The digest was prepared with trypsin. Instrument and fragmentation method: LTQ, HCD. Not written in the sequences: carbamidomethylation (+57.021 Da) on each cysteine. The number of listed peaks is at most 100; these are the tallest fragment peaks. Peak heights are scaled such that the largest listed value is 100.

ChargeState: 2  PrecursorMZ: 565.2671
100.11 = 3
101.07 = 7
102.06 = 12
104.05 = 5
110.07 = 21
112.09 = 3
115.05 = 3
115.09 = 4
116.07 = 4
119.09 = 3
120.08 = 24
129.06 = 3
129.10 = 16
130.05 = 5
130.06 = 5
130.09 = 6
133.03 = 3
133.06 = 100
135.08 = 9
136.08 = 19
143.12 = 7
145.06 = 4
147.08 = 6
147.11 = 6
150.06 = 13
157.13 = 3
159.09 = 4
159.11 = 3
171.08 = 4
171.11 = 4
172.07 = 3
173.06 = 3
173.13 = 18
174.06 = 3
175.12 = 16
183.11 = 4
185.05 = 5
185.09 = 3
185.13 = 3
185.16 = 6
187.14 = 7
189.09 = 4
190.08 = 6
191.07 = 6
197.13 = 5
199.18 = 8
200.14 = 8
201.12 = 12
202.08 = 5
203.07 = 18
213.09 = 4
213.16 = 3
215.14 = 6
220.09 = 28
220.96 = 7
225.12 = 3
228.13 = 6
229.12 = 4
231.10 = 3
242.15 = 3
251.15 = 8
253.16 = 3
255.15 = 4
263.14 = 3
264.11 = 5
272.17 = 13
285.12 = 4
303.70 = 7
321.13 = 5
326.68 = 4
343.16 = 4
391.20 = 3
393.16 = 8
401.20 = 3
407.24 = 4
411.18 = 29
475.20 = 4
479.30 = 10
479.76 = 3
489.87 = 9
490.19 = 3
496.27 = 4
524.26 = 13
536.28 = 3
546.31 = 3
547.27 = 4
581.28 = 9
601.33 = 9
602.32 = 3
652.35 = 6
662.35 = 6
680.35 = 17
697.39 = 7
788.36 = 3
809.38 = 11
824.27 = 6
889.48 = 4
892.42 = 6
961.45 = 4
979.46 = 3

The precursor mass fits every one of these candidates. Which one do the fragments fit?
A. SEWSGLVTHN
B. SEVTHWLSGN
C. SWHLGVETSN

Which one? C, SWHLGVETSN.

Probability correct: 99%
Annotation: immonium E (102.06), immonium H (110.07), y1-H2O (115.05), y1 (133.06), immonium W (159.09), y2-H2O (202.08), y2-NH3 (203.07), y2 (220.09), y3 (321.13), b3-H2O (393.16), internal HLGV (407.24), b3 (411.18), b4 (524.26), b5 (581.28), a6 (652.35), b6 (680.35), b7 (809.38), b8-H2O (892.42), b9-H2O (979.46)